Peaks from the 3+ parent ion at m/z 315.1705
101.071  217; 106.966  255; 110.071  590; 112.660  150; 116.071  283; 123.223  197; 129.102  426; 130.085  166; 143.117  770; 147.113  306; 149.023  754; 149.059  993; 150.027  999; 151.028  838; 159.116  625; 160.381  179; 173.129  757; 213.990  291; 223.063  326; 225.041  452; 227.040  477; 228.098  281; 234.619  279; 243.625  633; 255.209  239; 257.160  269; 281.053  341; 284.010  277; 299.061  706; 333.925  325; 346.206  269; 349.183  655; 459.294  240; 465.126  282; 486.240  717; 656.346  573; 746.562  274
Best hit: VSTGLHSSR (fairly high)
Molecular formula: C38H66N14O14
Theoretical neutral mass: 942.4883 Da
Precursor mass error: +1.5 ppm
Share of listed intensity explained: 25%
Backbone bonds with an ion: 3 of 8
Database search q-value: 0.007
Protein: Type I restriction modification DNA specificity domain-containing protein (VC_1768, Q9KR75)
Position in protein: 383-391
Taxon: Vibrio cholerae
What each peak is: Imm-H = 110.07, a2 = 159.12, y4-H2O++ = 234.62, y4++ = 243.63, y3 = 349.18, y4 = 486.24, y6 = 656.35

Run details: The sample was sourced from Vibrio cholerae O1 biovar El Tor str. N16961. Conditions of this sample: strain: N16961; material: membrane fraction; fraction: gel band 10. The digest was prepared with trypsin. Acquisition was done on Orbitrap Fusion Lumos.